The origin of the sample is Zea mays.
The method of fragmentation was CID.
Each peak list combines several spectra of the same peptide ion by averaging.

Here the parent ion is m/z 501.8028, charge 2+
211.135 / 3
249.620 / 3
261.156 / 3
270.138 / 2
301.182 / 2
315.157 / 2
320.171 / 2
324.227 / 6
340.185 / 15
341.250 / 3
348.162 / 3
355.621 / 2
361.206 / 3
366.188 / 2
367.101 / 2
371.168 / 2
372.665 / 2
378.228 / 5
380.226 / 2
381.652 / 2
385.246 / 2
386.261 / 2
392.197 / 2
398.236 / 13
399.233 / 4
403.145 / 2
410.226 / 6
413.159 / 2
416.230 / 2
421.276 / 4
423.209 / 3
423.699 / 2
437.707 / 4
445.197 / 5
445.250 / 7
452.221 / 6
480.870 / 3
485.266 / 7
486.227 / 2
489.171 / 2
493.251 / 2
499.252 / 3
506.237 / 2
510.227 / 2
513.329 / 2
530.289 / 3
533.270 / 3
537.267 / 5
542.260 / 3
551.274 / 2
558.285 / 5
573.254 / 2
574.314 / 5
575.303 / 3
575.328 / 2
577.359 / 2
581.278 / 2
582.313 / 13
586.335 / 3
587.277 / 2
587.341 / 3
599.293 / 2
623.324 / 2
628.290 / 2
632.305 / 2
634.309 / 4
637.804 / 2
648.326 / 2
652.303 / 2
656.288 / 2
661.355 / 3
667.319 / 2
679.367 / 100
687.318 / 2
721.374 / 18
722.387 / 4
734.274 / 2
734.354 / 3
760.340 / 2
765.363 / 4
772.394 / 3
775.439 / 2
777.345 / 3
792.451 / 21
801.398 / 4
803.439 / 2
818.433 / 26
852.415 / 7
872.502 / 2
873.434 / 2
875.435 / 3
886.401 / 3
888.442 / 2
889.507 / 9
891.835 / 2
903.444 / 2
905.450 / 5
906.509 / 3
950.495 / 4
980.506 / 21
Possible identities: {"LPLPPSPPGK": "secure, 99%"}
Elemental formula: C48H79N11O12
Calculated monoisotopic mass: 1001.5910 Da
Matched intensity: 44%
Order not shown by the fragments: P8-K10
Fragment ions:
b2+	211.135
y3+	301.182
b3+	324.227
y7++	340.185
y4-H2O+	380.226
y4+	398.236
y4+ iso1	399.233
b4+	421.276
y9++	445.250
y5+	485.266
internal PPSPPG	533.270
y6+	582.313
b6-H2O+	587.341
y7-H2O+	661.355
y7+	679.367
y8-NH3+	775.439
y8+	792.451
y9+	889.507